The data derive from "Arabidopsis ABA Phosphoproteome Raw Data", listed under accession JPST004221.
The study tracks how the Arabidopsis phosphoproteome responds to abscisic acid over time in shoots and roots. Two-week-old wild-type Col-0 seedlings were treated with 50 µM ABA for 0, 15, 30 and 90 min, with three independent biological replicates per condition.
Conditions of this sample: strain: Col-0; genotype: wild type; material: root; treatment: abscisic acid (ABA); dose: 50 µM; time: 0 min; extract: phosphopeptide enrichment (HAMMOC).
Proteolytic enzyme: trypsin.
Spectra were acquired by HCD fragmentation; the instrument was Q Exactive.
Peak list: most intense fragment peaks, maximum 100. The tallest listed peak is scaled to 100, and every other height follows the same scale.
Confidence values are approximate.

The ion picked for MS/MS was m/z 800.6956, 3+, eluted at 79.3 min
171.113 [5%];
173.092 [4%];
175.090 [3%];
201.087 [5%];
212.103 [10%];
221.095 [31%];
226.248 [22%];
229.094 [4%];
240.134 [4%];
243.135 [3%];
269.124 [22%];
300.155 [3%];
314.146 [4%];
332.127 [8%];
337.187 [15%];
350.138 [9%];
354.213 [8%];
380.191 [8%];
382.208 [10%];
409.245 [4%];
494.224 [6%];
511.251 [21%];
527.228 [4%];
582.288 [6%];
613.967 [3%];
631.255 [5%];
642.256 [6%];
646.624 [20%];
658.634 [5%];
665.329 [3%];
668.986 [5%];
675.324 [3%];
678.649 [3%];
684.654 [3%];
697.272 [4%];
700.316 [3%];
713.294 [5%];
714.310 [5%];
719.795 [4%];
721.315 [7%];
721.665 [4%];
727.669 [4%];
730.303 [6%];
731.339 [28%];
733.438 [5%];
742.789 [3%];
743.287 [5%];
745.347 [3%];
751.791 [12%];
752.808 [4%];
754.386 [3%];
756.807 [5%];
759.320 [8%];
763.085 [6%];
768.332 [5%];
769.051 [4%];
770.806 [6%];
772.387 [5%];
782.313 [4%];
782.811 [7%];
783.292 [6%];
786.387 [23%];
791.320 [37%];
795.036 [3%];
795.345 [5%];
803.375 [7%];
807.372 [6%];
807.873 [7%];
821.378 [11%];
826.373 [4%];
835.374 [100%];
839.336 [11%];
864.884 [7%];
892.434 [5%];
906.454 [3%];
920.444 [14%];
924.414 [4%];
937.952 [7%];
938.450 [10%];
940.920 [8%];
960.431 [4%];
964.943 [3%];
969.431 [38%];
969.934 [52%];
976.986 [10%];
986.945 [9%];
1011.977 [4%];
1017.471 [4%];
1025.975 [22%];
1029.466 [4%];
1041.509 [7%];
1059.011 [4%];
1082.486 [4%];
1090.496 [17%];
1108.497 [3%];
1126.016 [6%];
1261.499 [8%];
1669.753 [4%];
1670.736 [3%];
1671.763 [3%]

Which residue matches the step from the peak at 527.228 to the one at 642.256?
The separation is 115.028, consistent with aspartate (D) at residue mass 115.027.

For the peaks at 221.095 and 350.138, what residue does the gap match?
The match is glutamate (E): gap 129.043, residue mass 129.043.

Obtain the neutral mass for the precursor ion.
Neutral mass = 3 × (m/z − 1.00728) = 2399.065 Da.

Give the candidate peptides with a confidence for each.
1. IEHM(ox)DAGS(ph)PARPTPIPNGIEAM, 98%

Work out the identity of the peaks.
171.113 = internal-GI, 173.092 = internal-EA-CO, 201.087 = internal-EA, 212.103 = internal-PN, 221.095 = y2, 243.135 = b2, 269.124 = internal-PNG, 300.155 = internal-GIE, 332.127 = y3-H2O, 350.138 = y3, 380.191 = b3, 382.208 = internal-IPNG, 409.245 = internal-PTPI, 511.251 = internal-PNGIE, 527.228 = b4, 582.288 = internal-PNGIEA, 631.255 = b11++, 642.256 = b5, 713.294 = b6, 714.310 = y7-NH3, 730.303 = b13++, 731.339 = y7, 786.387 = b15-H3PO4++, 807.372 = y15-NH3++, 807.873 = y15-NH3++ 13C, 826.373 = b15-H2O++, 835.374 = b15++, 839.336 = b8-H3PO4, 920.444 = b18-H3PO4++, 940.920 = b17++, 960.431 = b18-H2O++, 969.431 = b18++, 969.934 = b18++ 13C, 976.986 = b19-H3PO4++, 1017.471 = b19-NH3++, 1025.975 = b19++, 1041.509 = b20-H3PO4++, 1090.496 = b20++, 1126.016 = b21++, 1261.499 = b11, 1669.753 = b15

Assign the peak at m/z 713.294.
The ion observed at m/z 713.294 is b6. It represents the first 6 residues (IEHMDA), charge 1+.

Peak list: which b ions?
b2, b3, b4, b5, b6, b11, b13, b15, b17, b18, b19, b20 and b21.

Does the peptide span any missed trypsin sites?
Missed cleavages: none.

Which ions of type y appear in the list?
y2, y3 and y7.